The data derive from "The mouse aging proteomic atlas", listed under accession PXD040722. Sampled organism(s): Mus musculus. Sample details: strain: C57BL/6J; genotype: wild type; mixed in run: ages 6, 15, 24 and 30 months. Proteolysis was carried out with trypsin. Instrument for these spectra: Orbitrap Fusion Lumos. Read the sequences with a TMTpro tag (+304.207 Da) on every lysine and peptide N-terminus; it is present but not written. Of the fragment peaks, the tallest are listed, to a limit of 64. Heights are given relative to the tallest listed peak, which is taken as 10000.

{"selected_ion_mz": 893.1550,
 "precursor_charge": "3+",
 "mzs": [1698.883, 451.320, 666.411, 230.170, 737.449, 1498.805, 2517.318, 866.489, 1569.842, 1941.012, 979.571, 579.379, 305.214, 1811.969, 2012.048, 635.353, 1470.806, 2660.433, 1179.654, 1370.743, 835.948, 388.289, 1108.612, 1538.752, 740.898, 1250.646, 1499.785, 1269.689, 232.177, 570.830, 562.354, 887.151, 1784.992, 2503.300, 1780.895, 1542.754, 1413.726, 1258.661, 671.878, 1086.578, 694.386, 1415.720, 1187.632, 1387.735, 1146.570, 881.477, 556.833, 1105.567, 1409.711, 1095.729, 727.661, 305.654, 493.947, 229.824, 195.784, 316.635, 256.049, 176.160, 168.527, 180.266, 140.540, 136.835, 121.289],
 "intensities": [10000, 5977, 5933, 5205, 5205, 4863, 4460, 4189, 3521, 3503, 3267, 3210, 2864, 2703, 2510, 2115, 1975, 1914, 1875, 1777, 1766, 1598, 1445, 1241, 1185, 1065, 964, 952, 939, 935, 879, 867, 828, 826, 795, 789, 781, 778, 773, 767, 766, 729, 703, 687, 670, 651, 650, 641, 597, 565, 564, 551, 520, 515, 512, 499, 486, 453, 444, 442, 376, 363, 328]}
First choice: Q(-nh3)KYEETQAELEASQK
Conf.: 70%
Alternative assignments: anything else - 30%
Explained peaks: cleaved tag (305.214), y1 (451.320), y2-NH3 (562.354), b4++ (570.830), y2 (579.379), b5++ (635.353), y3 (666.411), y4 (737.449), b7-H2O++ (740.898), y5 (866.489), parent-H2O+++ (887.151), y6 (979.571), b14-NH3++ (1105.567), y7 (1108.612), y8 (1179.654), b5 (1269.689), b6 (1370.743), a7 (1470.806), b7 (1498.805), b8 (1569.842), b9 (1698.883), b10 (1811.969), b11 (1941.012), b12 (2012.048)